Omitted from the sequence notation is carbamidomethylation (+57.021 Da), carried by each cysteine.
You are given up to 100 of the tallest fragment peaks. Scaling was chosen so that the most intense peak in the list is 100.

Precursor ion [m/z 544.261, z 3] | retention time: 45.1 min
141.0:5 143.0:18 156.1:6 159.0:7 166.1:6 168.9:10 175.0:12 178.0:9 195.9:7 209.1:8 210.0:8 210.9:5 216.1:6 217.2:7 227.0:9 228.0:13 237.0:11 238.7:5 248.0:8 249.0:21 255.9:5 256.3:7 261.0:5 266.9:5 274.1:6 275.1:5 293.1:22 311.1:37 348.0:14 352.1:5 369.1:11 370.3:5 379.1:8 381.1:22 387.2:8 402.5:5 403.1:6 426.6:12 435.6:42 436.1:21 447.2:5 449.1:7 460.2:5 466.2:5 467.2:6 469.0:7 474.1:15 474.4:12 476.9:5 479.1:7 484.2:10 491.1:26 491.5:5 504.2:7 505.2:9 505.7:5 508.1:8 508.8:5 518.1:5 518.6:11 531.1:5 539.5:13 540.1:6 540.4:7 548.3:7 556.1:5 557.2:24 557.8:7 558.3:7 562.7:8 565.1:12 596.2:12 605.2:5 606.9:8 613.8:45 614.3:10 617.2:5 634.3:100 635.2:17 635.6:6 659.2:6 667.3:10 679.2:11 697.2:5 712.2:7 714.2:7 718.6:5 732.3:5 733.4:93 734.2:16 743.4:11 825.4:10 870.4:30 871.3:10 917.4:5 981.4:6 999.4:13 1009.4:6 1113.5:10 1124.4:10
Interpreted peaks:
m/z 159.0: a2
m/z 168.9: b2-H2O
m/z 175.0: y1
m/z 274.1: b3
m/z 381.1: b7(2+)
m/z 387.2: y3
m/z 426.6: y7-H2O(2+)
m/z 435.6: y7(2+)
m/z 474.4: y4
m/z 518.1: b5
m/z 557.2: y9(2+)
m/z 613.8: y10(2+)
m/z 617.2: y5-NH3
m/z 634.3: y5
m/z 635.2: y5 13C
m/z 679.2: y11(2+)
m/z 733.4: y6
m/z 870.4: y7
m/z 871.3: y7 13C
m/z 981.4: y8-H2O
m/z 999.4: y8
m/z 1113.5: y9
Rank 1: EGSMLNEHVCSVIR (near certain)
Modified residues: only the fixed ones
Matched intensity: 42%
Observed mass: 1629.761 Da
Order not fixed by the main ion series: E1-S3, V12-I13

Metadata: Digestion protease: trypsin. Acquired with HCD fragmentation. Fragment tolerance: 0.5 m/z.